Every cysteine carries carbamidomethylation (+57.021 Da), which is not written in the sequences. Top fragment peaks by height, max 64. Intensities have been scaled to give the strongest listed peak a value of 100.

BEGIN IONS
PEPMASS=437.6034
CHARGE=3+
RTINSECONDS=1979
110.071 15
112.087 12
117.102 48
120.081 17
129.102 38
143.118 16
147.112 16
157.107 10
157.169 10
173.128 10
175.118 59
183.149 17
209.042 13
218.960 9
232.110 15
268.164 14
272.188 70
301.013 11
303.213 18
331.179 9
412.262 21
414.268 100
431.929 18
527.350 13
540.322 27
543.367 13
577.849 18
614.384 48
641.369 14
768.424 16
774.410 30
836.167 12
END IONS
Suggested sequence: RIAAQLDVIRR
Conf.: 0.99
Modifications: none | Calculated mass: 1309.7943 Da | Mass error: -4.5 ppm | Share of listed intensity explained: 37% | Cleavages seen: 5 of 10 | Observed mass: 1309.788 Da | Order not fixed by the main ion series: I2-A4, L6-D7, V8-R10
Marked peaks: imm(R-17) (112.087); y1-18 (157.107); y1 (175.118); y4(2+) (272.188); b4 (412.262); p-17(3+) (431.929); b5 (540.322); y4 (543.367); y10(2+) (577.849); y5-17 (641.369); b7 (768.424)
Likely also present: VCSLPGIK/2 at m/z 437.24, with y1 (147.112); y4 (414.268); y5 (527.350); y6 (614.384); y7 (774.410)

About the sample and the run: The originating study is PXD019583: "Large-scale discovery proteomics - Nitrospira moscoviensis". Material from Nitrospira moscoviensis was analysed. Soluble proteins: bead/sonication lysis, TCA precipitation, urea, DTT/IAM, trypsin, high pH RP fractionation (8 fractions). Membranes: French press, ultracentrifugation, DDM solubilisation, LysC/trypsin/chymotrypsin digests, Oasis HLB. Nano-LC DDA on Q Exactive Plus, duplicate injections. Recorded for this sample: run type: fraction series; strain: M-1; genome: NZ_CP011801.1; material: cells; medium: NOB mineral salts medium with nitrite; setting: membrane bioreactor, steady state; extract: soluble protein fraction, high pH reversed-phase fractionated; fraction: high pH fraction 7. Peptides were produced with trypsin as the protease.